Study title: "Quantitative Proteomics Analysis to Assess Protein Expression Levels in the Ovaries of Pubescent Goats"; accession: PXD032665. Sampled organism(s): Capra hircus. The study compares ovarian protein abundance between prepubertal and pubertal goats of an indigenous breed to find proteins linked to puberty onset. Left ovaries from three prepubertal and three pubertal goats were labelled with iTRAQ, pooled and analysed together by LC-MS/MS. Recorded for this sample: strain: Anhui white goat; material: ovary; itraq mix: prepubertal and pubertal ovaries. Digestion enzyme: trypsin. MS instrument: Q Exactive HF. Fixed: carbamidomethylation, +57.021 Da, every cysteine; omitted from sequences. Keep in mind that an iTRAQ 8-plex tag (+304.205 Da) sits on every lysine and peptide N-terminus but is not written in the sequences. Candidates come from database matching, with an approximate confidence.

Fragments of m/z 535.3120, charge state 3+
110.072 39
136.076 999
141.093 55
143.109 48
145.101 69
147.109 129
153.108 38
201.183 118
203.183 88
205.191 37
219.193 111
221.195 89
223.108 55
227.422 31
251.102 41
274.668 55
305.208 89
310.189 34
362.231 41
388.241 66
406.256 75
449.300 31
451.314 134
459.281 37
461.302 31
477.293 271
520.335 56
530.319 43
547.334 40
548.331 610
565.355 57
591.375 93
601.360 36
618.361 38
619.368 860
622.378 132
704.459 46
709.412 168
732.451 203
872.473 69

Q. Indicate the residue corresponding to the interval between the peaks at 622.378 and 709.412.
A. The gap amounts to 87.034; the matching residue is serine (S) at residue mass 87.032.

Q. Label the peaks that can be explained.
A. 451.314 y1 +K, 565.355 y2 +N, 622.378 y3 +G, 709.412 y4 +S, 872.473 y5 +Y, 406.256 b1 +T, 477.293 b2 +A, 548.331 b3 +A, 619.368 b4 +A, 732.451 b5 +I, 274.668 y2-NH3++, 459.281 b2-H2O, 530.319 b3-H2O, 601.360 b4-H2O, 449.300 a2, 520.335 a3, 591.375 a4, 704.459 a5, 223.108 internal YS-CO, 251.102 internal YS, 136.076 imm Y

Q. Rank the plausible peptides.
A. TAAAIYSGNK
Certainty: 99%
Alternatives: none in contention

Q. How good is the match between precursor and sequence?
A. The theoretical m/z is 535.3136, which gives an error of -3.1 ppm.

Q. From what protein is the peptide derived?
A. UDP-glucose ceramide glucosyltransferase-like 1 (UGGT2, A0A452DT37), residues 815 to 824 (not unique: other genes encoding it, 1).

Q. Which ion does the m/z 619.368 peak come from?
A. m/z 619.368 corresponds to b4, i.e. the first 4 residues (TAAA), charge 1+.